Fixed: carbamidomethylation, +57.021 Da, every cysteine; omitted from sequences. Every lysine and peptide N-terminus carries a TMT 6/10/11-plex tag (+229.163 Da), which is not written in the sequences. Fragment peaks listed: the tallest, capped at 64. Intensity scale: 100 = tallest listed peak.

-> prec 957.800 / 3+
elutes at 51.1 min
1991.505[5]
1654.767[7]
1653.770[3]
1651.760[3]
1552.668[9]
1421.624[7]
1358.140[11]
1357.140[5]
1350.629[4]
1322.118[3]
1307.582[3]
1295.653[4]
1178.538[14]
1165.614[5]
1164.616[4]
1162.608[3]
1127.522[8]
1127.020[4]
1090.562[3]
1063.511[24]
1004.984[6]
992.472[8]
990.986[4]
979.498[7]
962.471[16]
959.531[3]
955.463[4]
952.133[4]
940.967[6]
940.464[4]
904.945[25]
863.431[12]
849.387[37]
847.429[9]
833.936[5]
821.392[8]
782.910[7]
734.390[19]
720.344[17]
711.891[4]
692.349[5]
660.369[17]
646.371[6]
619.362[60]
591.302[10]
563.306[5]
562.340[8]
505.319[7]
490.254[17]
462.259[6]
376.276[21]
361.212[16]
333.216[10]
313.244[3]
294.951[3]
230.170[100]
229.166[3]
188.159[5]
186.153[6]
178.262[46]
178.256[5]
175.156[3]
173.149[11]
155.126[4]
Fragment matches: 230.170 tag ion | 333.216 a1 | 361.212 b1 | 376.276 y1 | 462.259 a2 | 490.254 b2 | 505.319 y2 | 562.340 y3 | 563.306 a3 | 591.302 b3 | 619.362 y4 | 660.369 b7²⁺ | 692.349 a4 | 720.344 b4 | 734.390 y5 | 782.910 b9²⁺ | 821.392 a5 | 847.429 b10²⁺ | 849.387 b5 | 863.431 y6 | 904.945 b11²⁺ | 940.464 b12²⁺ | 940.967 b12²⁺ isotope | 952.133 precursor-NH3³⁺ | 955.463 y13²⁺ | 962.471 b6 | 992.472 y7 | 1004.984 b13²⁺ | 1063.511 y8 | 1127.020 b15²⁺ | 1127.522 b15²⁺ isotope | 1178.538 y9 | 1307.582 y10 | 1421.624 y11 | 1552.668 y12
Possible sequences:
#1 METEEIKMNEDAEEDGGEK	99%
Bonds covered: 18 of 18; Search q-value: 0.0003; Protein: High-mobility group nucleosome binding domain 5 (Hmgn5, G3I1P6); Residues: 93-111; Observed mass: 2870.378 Da

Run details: Biological source: Cricetulus griseus. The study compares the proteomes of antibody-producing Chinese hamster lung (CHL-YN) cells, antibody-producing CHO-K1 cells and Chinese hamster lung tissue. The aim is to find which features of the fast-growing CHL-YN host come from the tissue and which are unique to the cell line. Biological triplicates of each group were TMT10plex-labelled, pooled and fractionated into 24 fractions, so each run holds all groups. Conditions of this sample: tmt channels: CHO-K1-IgG cells, CHL-YN-IgG cells, lung tissue (triplicates); fraction: 23. The enzyme used for digestion was trypsin. Acquisition: HCD on Orbitrap Fusion Lumos.